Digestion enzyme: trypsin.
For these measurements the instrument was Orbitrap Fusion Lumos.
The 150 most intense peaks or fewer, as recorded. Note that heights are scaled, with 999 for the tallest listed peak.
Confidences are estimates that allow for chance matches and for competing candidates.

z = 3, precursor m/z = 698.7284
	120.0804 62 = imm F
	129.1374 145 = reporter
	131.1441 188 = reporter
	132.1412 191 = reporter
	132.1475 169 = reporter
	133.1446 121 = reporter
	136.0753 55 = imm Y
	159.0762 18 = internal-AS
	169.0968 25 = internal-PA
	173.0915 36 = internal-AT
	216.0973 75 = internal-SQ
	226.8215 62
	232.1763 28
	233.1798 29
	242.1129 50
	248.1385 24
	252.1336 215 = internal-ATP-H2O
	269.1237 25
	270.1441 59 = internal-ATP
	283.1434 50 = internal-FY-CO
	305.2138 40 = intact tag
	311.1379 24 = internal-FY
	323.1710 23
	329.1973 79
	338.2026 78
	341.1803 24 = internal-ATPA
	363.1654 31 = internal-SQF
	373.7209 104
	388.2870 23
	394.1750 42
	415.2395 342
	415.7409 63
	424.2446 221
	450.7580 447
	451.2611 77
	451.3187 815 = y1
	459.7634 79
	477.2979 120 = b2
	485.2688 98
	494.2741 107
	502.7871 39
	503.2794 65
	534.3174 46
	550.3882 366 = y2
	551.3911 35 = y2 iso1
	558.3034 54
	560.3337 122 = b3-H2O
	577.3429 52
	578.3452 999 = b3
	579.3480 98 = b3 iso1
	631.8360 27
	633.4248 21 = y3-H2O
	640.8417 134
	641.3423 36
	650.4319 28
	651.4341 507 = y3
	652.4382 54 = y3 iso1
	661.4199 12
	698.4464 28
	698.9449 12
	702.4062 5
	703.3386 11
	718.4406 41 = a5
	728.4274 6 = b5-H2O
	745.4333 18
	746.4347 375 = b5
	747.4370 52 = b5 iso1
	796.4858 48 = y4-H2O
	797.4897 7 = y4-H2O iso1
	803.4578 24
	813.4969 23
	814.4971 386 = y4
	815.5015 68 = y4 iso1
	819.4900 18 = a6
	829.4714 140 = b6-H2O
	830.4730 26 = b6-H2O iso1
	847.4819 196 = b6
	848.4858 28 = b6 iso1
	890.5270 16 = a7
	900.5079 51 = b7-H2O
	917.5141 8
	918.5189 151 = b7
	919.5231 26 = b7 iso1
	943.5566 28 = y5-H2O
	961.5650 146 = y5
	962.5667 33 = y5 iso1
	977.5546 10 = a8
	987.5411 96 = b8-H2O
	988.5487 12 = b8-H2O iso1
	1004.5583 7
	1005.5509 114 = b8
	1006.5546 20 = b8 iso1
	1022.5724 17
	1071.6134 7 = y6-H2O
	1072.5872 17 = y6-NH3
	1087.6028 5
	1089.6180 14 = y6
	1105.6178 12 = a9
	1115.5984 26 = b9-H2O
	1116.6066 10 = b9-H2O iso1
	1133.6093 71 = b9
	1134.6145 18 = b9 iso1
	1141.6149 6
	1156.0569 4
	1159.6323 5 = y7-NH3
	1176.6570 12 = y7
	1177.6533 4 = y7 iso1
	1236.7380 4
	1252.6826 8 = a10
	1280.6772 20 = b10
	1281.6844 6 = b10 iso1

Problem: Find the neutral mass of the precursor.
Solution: Neutral mass: 2093.163 Da; formula: (m/z − 1.00728) × 3.

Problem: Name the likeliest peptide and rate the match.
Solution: {"(+304.21)-TATPATASQFYTVK(+304.21)": 0.99}

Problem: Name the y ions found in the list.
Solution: y1, y2, y3, y4, y5, y6 and y7.

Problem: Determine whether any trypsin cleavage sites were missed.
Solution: Zero missed sites.

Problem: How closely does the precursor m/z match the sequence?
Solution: m/z (calc) = 698.7291; error = -1.0 ppm.

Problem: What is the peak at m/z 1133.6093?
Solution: It is b9 at m/z 1133.6093: the first 9 residues (TATPATASQ), charge 1+.